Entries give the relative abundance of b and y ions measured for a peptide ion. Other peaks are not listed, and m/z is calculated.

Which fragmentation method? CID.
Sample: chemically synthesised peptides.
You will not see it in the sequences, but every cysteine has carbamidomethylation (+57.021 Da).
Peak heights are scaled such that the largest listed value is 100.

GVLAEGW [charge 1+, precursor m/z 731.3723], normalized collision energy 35
262.119 [10] <y2>
270.181 [9] <b3>
341.218 [16] <b4>
391.161 [17] <y3>
462.198 [35] <y4>
470.261 [100] <b5>
527.282 [87] <b6>
575.282 [51] <y5>

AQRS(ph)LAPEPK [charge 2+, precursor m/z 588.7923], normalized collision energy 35
244.166 [75] <y2>
356.204 [7] <b3>
373.208 [2] <y3>
470.261 [91] <y4>
489.244 [6] <y8^2>
515.740 [2] <b9^2>
523.202 [11] <b4>
541.298 [32] <y5>
553.274 [2] <y9^2>
636.286 [2] <b5>
654.382 [11] <y6>
707.324 [87] <b6>
804.376 [3] <b7>
821.380 [4] <y7>
933.419 [100] <b8>
977.482 [1] <y8>
1030.472 [2] <b9>

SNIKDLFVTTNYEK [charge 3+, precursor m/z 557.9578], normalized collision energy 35
202.082 [5] <b2>
276.155 [3] <y2>
277.134 [3] <y4^2>
315.166 [3] <b3>
327.658 [3] <y5^2>
378.182 [41] <y6^2>
409.724 [28] <b7^2>
427.716 [38] <y7^2>
439.219 [6] <y3>
443.261 [3] <b4>
459.258 [67] <b8^2>
501.251 [12] <y8^2>
509.782 [36] <b9^2>
553.262 [12] <y4>
617.327 [6] <b11^2>
654.309 [44] <y5>
671.372 [12] <b6>
679.354 [6] <y11^2>
698.859 [25] <b12^2>
735.896 [9] <y12^2>
755.357 [100] <y6>
763.380 [27] <b13^2>
818.441 [66] <b7>
854.425 [19] <y7>
917.509 [23] <b8>
1018.557 [2] <b9>

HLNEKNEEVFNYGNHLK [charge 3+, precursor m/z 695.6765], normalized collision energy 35
251.150 [26] <b2>
260.197 [20] <y2>
284.664 [2] <y5^2>
311.669 [2] <b5^2>
365.193 [6] <b3>
366.195 [4] <y6^2>
368.690 [6] <b6^2>
397.256 [5] <y3>
423.217 [5] <y7^2>
433.212 [11] <b7^2>
494.236 [21] <b4>
496.751 [17] <y8^2>
497.733 [26] <b8^2>
511.299 [18] <y4>
546.285 [9] <y9^2>
547.267 [38] <b9^2>
568.320 [41] <y5>
610.807 [10] <y10^2>
620.801 [25] <b10^2>
622.331 [14] <b5>
675.328 [18] <y11^2>
677.823 [33] <b11^2>
731.383 [43] <y6>
732.349 [25] <y12^2>
736.374 [6] <b6>
759.355 [14] <b12^2>
787.865 [8] <b13^2>
796.397 [15] <y13^2>
844.887 [10] <b14^2>
845.426 [65] <y7>
860.918 [6] <y14^2>
865.416 [6] <b7>
913.416 [26] <b15^2>
917.940 [100] <y15^2>
969.958 [30] <b16^2>
974.482 [37] <y16^2>
992.495 [69] <y8>
994.459 [19] <b8>
1091.563 [18] <y9>
1093.527 [14] <b9>
1220.606 [5] <y10>
1240.596 [3] <b10>
1349.648 [3] <y11>
1463.691 [2] <y12>